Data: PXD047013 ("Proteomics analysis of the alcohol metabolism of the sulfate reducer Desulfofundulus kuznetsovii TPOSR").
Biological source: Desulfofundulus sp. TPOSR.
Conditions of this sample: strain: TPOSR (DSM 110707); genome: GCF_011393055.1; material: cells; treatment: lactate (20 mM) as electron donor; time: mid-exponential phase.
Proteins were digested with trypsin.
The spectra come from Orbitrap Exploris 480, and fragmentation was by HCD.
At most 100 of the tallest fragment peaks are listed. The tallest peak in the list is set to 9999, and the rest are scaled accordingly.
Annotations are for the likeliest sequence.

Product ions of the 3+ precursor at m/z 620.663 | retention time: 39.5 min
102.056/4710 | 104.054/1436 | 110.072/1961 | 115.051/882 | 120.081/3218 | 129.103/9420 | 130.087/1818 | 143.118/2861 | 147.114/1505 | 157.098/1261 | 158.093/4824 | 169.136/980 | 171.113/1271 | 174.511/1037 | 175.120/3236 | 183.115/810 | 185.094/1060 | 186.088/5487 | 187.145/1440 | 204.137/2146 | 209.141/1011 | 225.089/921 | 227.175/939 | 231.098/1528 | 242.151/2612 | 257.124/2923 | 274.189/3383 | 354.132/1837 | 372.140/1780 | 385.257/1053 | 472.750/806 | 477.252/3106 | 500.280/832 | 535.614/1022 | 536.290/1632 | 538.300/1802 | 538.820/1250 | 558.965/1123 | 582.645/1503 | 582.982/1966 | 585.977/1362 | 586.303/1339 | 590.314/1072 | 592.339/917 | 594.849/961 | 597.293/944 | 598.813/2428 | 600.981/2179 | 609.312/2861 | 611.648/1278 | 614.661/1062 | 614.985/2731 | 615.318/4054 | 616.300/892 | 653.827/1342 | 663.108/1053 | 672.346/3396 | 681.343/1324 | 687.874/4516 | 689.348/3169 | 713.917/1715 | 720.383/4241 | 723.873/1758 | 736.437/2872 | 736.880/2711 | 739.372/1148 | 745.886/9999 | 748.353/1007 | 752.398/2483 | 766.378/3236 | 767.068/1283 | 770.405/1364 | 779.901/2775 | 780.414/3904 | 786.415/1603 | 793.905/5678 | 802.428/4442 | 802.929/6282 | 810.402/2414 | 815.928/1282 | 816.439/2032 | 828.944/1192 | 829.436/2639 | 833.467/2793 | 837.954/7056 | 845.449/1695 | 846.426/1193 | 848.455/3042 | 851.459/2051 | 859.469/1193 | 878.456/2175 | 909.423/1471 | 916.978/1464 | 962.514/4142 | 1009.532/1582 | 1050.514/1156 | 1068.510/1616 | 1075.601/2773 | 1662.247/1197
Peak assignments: no assignments
Sequences that fit: no peptide assigned
Neutral mass: 1858.967 Da